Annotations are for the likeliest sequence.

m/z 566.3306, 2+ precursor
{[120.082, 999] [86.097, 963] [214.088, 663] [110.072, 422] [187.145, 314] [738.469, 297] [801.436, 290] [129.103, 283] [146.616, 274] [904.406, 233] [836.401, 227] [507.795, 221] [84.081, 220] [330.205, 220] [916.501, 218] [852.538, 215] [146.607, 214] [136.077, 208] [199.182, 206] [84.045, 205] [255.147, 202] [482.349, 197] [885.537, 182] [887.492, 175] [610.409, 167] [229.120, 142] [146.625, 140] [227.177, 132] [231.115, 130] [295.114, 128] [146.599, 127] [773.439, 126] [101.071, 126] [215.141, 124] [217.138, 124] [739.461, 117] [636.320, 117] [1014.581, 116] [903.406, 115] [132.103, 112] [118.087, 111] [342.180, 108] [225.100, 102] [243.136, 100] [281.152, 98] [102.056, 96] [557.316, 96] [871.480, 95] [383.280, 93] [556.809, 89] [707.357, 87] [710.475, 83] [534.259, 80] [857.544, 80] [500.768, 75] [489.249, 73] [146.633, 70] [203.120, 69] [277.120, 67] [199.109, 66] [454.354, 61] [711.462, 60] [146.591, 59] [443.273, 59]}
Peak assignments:
118.087 y1 +V
383.280 b3 +RIL
482.349 b4 +V
610.409 b5 +Q
738.469 b6 +Q
885.537 b7 +F
443.273 b7^2
1014.581 b8 +E
507.795 b8^2
229.120 y2-H2O
454.354 a4
710.475 a6
857.544 a7
84.045 imm. E-H2O
86.097 imm. L/I
101.071 imm. Q
102.056 imm. E
120.082 imm. F
Leading candidate: RILVQQFEV
Probability: 0.99
Molecular formula: C52H86N14O14; Intensity explained: 36%; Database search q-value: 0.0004; Protein's organism: Homo sapiens
Probably co-isolated: FM[Oxidation]EAFFSHV (2+), giving y2 255.147, b2 295.114, y3 342.180, y4 489.249, y5 636.320, y6 707.357, y7 836.401

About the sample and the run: The analysed material came from Homo sapiens. Sample conditions: run type: fraction series; strain: SK-N-MC expressing HLA-A*02:01; material: cells; health: Ewing sarcoma; treatment: interferon gamma; dose: 100 IU/mL; time: 24 h; extract: HLA class I peptides (bb7.2 immunoprecipitation); fraction: 4. The peptides went into the measurement without being digested by a protease. Instrument: Orbitrap Fusion; fragmentation: HCD.